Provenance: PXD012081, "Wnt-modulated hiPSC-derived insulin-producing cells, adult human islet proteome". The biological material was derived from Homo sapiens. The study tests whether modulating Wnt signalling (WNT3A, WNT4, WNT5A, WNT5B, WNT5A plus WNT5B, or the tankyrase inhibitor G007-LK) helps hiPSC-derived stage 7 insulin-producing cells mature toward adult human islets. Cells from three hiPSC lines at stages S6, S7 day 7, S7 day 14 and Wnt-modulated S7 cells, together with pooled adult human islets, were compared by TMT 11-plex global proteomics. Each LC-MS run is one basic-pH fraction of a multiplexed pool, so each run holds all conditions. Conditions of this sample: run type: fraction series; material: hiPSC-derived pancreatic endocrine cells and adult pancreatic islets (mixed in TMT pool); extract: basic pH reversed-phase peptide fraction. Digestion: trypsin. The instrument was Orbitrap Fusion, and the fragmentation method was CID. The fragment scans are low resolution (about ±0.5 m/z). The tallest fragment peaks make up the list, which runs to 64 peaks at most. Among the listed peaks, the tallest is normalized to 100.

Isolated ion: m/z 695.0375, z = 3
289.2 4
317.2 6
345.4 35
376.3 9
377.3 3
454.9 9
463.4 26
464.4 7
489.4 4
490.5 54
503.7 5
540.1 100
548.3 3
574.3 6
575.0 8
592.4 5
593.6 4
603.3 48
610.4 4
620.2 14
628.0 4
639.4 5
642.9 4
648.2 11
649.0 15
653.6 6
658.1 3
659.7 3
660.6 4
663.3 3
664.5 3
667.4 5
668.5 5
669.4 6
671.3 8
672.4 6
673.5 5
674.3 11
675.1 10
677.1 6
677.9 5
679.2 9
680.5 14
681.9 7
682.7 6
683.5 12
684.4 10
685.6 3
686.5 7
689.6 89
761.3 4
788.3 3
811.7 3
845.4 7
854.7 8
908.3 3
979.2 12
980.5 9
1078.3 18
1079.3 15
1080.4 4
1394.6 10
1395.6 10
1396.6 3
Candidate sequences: {"(tmt)-IVDGM(ox)FAVC(cam)GVPESK(tmt)": "firm"}
PTMs: a TMT 6/10/11-plex tag on the N-terminus, oxidation on M5, carbamidomethylation on C9 and a TMT 6/10/11-plex tag on K15 | Formula: C86[13C]8H153N19[15N]2O27S2 | Theoretical neutral mass: 2082.0895 Da | Error: +0.5 ppm | Intensity explained: 44% | Species: Homo sapiens | Neutral mass: 2082.091 Da | Order taken from the database: I1-M5
Annotated peaks:
  376.3 y1
  463.4 y2
  592.4 y3
  345.4 y4^2+
  788.3 y5
  761.3 b5
  908.3 b6
  454.9 b6^2+
  490.5 b7^2+
  540.1 b8^2+
  620.2 b9^2+
  648.2 b10^2+
  1394.6 b11
  854.7 b14^2+
  574.3 y3-H2O
  671.3 y4-H2O
  639.4 b10-H2O^2+
  377.3 y1 13C
  464.4 y2 13C
  1395.6 b11 13C